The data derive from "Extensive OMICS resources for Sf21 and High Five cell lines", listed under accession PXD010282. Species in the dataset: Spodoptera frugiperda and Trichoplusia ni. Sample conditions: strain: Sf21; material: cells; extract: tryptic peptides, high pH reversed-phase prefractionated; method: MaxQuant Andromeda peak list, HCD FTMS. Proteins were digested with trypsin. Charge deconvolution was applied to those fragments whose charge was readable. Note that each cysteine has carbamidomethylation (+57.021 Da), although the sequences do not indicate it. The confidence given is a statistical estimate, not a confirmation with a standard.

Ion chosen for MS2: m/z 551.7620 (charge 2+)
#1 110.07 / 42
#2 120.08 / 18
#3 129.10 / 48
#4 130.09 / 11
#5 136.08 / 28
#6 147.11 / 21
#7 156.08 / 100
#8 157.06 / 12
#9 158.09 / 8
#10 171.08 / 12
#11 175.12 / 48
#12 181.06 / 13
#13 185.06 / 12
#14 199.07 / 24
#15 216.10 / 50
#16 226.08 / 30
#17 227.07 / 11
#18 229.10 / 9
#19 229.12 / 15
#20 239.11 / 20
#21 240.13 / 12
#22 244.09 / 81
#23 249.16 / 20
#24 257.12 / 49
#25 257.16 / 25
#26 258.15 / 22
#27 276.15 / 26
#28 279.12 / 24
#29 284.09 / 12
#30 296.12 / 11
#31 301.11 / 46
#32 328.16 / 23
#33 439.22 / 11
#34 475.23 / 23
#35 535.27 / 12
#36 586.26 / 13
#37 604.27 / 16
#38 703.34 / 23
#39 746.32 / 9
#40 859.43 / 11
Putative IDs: {"NEGVVEFATH": 0.99}
Formula: C48H71N13O17
Error: +0.3 ppm
Intensity explained: 58%
Bond coverage: 8 of 9
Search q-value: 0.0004
Measured neutral mass: 1101.509 Da
Fragment assignments:
y1+ 156.08
y2+ 257.12
y3+ 328.16
y4+ 475.23
y5+ 604.27
y6+ 703.34
y8+ 859.43
b2+ 244.09
b3+ 301.11
y2-H2O+ 239.11
y5-H2O+ 586.26
b2-H2O+ 226.08
b2-NH3+ 227.07
b3-NH3+ 284.09
a2+ 216.10
internal-VE 229.12
imm(H) 110.07
imm(F) 120.08